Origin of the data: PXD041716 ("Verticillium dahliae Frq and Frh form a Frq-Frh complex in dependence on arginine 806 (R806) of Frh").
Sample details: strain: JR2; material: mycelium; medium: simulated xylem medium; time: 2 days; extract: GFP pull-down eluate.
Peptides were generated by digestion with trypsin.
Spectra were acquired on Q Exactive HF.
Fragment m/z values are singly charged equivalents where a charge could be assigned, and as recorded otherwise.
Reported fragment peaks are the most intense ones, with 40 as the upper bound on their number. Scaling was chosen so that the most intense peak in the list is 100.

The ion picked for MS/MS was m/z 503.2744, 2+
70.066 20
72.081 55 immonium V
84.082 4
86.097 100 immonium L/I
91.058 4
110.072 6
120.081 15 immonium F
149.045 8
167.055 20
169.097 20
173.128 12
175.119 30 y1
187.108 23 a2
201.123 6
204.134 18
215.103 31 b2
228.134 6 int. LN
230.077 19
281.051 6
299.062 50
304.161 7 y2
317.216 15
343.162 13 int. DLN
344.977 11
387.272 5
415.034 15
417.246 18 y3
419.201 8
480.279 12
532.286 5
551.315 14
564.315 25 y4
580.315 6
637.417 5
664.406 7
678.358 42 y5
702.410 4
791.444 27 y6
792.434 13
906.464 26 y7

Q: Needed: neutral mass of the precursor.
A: The value is 1004.534 Da, the product of (m/z − 1.00728) and 2.

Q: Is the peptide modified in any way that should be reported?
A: None.

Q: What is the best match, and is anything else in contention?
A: VDLNFIER
Certainty: 90%